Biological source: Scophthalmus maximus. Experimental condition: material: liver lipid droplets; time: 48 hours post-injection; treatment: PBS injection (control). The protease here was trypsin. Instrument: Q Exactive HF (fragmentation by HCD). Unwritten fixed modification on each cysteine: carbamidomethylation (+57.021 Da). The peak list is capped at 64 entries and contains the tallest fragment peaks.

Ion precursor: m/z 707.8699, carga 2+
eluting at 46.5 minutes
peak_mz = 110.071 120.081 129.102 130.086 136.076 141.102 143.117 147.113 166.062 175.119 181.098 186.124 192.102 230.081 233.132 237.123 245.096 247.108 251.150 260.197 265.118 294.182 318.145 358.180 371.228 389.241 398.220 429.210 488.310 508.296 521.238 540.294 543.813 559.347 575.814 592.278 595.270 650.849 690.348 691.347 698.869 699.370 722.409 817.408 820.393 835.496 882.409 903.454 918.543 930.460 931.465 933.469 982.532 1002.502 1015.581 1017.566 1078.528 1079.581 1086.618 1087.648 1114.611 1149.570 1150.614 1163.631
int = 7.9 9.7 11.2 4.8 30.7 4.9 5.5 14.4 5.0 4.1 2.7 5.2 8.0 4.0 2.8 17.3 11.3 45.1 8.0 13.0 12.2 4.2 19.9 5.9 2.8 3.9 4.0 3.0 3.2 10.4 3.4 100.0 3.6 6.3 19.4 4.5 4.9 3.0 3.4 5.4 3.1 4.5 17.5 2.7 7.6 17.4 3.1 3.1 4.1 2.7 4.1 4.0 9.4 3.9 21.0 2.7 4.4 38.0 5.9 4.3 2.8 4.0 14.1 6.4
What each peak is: 129.10 is y1-18; 130.09 is y1-17; 136.08 is immonium Y; 147.11 is y1; 237.12 is a2; 245.10 is PM[Oxidation] internal; 247.11 is b2-18; 260.20 is y2; 265.12 is b2; 318.15 is b3-18; 358.18 is PM[Oxidation]I internal; 371.23 is y3-18; 389.24 is y3; 488.31 is y4; 508.30 is y9-64^2+; 540.29 is y9^2+; 543.81 is y10-64^2+; 559.35 is y5; 575.81 is y10^2+; 592.28 is PM[Oxidation]IYA internal; 691.35 is PM[Oxidation]IYAV internal; 698.87 is precursor-18^2+; 699.37 is precursor-18^2+ iso1; 722.41 is y6; 835.50 is y7; 982.53 is y8; 1015.58 is y9-64; 1079.58 is y9; 1086.62 is y10-64; 1150.61 is y10
Proposed peptide: YTAPM[Oxidation]IYAVELK
Reliability: very strong
Other candidates: none
Modifications: oxidation on M5
Explained intensity: 76%
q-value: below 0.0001